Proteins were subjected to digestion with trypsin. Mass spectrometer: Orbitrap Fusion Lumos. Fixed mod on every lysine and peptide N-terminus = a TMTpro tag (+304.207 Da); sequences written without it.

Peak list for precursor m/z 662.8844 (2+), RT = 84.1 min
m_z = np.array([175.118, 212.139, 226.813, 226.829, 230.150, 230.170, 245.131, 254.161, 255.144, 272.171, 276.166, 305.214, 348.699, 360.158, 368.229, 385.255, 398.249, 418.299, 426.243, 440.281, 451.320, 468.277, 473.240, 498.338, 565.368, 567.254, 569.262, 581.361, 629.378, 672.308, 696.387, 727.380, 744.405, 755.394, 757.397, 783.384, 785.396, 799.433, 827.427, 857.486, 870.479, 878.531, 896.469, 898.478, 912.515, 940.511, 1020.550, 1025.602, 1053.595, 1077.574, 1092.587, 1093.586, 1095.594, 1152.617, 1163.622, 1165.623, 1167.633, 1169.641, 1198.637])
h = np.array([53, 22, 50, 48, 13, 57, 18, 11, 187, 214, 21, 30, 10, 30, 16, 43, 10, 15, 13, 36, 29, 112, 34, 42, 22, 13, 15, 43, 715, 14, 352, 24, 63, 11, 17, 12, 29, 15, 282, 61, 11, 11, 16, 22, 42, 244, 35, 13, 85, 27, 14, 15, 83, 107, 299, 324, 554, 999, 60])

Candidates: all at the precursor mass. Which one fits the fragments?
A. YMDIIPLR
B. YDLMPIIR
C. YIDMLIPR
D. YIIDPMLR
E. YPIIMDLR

C
Ion matches (b and y): 7 for A, 7 for B, 13 for C, 5 for D and 3 for E.

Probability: 0.99
Peak labels: 175.12 -> y1; 245.13 -> int. ML; 254.16 -> y2-H2O; 255.14 -> y2-NH3; 272.17 -> y2; 305.21 -> cleaved tag; 360.16 -> int. IDM; 368.23 -> y3-NH3; 385.26 -> y3; 440.28 -> a1; 468.28 -> b1; 473.24 -> int. IDML; 498.34 -> y4; 581.36 -> b2; 629.38 -> y5; 696.39 -> b3; 727.38 -> y6-NH3; 744.41 -> y6; 799.43 -> a4; 827.43 -> b4; 857.49 -> y7; 912.52 -> a5; 940.51 -> b5; 1025.60 -> a6; 1053.60 -> b6